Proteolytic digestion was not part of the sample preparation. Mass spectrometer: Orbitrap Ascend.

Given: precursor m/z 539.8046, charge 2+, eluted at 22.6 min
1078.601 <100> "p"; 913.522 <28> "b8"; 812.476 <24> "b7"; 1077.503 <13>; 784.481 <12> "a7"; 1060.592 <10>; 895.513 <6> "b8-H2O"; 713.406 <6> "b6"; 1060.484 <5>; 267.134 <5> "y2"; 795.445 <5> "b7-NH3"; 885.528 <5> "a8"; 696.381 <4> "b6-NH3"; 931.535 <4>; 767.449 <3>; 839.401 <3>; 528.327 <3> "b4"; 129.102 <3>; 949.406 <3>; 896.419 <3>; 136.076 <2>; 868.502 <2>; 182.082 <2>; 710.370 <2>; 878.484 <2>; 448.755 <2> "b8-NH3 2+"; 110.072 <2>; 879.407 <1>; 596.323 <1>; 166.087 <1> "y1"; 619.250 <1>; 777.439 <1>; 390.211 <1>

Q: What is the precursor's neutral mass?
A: 1077.595 Da, where the mass equals 2 times (m/z − 1.00728).

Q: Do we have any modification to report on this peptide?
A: No, none to report.

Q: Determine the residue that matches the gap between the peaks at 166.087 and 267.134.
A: The two peaks differ by 101.047; this matches threonine (T), residue mass 101.048.

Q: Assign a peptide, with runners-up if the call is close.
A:
* RKKDGQVTF	firm

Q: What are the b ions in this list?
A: b4, b6, b7 and b8.

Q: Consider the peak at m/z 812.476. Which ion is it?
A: The ion observed at m/z 812.476 is b7. It represents the first 7 residues (RKKDGQV), charge 1+.

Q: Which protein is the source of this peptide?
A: Very long chain fatty acid elongase 1 (ELOVL1, Q9BW60), residues 131 to 139.